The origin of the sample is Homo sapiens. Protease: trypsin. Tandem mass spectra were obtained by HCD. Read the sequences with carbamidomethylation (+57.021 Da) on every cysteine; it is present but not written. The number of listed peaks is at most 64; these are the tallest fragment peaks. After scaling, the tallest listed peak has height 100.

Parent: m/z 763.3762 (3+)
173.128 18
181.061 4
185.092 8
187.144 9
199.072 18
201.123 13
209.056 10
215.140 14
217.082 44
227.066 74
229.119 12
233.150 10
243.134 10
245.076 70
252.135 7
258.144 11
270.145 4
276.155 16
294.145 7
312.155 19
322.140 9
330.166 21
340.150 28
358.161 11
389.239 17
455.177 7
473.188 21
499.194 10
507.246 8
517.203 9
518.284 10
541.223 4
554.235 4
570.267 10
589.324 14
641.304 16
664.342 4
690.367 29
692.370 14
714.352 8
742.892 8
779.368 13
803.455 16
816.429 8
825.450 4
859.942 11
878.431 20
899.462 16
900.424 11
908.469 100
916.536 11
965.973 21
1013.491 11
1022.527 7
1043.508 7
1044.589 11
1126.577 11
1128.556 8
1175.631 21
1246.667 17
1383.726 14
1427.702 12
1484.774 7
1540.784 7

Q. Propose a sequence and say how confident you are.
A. {"[Acetyl]-DSLDPSFTHAMQLLTAEIEK": 0.99}

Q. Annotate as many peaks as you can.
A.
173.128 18 int(SL-CO)
181.061 4 ?
185.092 8 int(PS)
187.144 9 int(LT-CO)
199.072 18 ?
201.123 13 int(SL)
209.056 10 ?
215.140 14 int(LT)
217.082 44 a2
227.066 74 b2-H2O
229.119 12 int(LD)
233.150 10 ?
243.134 10 int(EI)
245.076 70 b2
252.135 7 ?
258.144 11 y2-H2O
270.145 4 ?
276.155 16 y2
294.145 7 ?
312.155 19 ?
322.140 9 ?
330.166 21 a3
340.150 28 b3-H2O
358.161 11 b3
389.239 17 y3
455.177 7 b4-H2O
473.188 21 b4
499.194 10 ?
507.246 8 ?
517.203 9 ?
518.284 10 y4
541.223 4 ?
554.235 4 ?
570.267 10 int(PSFTH)
589.324 14 y5
641.304 16 int(PSFTHA)
664.342 4 ?
690.367 29 y6
692.370 14 y12^2+
714.352 8 ?
742.892 8 y13^2+
779.368 13 ?
803.455 16 y7
816.429 8 y14^2+
825.450 4 ?
859.942 11 y15^2+
878.431 20 ?
899.462 16 y16-H2O^2+
900.424 11 ?
908.469 100 y16^2+
916.536 11 y8
965.973 21 y17^2+
1013.491 11 ?
1022.527 7 y18^2+
1043.508 7 ?
1044.589 11 y9
1126.577 11 ?
1128.556 8 ?
1175.631 21 y10
1246.667 17 y11
1383.726 14 y12
1427.702 12 ?
1484.774 7 y13
1540.784 7 ?